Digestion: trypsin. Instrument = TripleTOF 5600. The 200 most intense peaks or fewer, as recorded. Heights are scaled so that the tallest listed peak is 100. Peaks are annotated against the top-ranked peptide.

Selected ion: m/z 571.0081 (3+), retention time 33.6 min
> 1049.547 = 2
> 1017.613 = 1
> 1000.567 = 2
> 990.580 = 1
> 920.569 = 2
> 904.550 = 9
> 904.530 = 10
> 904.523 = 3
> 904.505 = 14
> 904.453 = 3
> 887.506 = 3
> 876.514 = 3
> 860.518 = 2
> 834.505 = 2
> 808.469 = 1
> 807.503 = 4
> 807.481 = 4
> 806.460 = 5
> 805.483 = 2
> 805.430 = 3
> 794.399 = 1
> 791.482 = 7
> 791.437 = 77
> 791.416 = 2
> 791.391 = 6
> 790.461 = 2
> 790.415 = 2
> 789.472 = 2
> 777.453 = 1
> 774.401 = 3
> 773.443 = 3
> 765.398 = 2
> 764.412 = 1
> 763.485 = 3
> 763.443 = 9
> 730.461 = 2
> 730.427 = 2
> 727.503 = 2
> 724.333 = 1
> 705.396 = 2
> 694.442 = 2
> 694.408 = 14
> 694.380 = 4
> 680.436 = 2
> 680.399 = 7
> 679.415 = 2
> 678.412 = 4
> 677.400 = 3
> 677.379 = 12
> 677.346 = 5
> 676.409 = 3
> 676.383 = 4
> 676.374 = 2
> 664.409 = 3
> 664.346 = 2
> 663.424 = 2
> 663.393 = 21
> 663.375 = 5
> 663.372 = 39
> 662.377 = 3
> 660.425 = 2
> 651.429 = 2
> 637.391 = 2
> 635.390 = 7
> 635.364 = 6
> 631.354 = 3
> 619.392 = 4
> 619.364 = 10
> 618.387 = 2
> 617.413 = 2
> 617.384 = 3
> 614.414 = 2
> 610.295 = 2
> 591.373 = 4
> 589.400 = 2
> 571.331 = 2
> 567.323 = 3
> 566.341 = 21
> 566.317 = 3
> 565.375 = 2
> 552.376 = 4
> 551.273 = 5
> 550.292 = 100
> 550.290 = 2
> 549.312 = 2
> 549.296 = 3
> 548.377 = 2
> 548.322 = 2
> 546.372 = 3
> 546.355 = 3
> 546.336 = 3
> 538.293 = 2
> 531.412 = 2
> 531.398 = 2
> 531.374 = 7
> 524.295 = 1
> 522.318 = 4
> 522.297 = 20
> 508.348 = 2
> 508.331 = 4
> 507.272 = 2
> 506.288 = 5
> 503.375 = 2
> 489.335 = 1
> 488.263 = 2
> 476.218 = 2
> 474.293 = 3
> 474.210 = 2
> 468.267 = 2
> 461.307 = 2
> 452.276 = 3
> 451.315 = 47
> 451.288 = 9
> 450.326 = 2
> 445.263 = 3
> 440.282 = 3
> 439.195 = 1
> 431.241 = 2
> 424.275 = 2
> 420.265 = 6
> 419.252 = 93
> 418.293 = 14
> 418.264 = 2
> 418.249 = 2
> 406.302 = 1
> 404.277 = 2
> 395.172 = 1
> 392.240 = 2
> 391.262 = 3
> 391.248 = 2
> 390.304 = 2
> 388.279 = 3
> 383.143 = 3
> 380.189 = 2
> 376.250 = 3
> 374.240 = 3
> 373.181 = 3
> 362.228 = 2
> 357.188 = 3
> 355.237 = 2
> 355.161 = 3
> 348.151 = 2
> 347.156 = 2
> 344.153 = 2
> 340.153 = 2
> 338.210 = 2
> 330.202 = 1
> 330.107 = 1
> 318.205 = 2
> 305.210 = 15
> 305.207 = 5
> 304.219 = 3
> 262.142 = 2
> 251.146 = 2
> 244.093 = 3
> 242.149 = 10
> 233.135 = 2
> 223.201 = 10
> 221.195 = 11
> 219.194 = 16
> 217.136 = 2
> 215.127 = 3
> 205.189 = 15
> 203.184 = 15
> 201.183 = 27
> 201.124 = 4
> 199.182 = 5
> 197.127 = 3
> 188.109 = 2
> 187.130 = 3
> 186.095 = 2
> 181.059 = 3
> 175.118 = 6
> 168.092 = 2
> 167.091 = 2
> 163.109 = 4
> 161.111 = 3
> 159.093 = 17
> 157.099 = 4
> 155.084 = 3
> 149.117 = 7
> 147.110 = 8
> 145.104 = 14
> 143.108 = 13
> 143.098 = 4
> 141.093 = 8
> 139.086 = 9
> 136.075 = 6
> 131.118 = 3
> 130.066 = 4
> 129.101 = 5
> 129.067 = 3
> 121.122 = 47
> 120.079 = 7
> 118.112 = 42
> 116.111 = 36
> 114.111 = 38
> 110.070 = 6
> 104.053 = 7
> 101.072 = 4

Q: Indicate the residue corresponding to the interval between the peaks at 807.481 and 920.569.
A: The observed gap, 113.088, agrees with the residue mass of leucine or isoleucine (L/I), 113.084.

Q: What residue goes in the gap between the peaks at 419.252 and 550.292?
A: A gap of 131.040 fits methionine (M), residue mass 131.040.

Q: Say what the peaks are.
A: y1 451.315 | y2 566.341 | y4 807.481 | y5 920.569 | b1 419.252 | b2 550.292 | b3 663.375 | b4 791.437 | b5 904.523 | y2-17 549.312 | y3-18 676.383 | y3-17 677.379 | y4-18 789.472 | y4-17 790.461 | y5-17^2+ 452.276 | b4-17 774.401 | b6-17 1000.567 | a1 391.262 | a2 522.297 | a4 763.443 | internal LQ 242.149 | internal QD 244.093 | imm. Q 101.072 | imm. M 104.053 | tag ion 305.210 | tag reporter 114.111 | tag reporter 116.111 | tag reporter 118.112 | tag reporter 121.122

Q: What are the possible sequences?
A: [iTRAQ8plex]-NMLQLLQDK[iTRAQ8plex], probability 0.99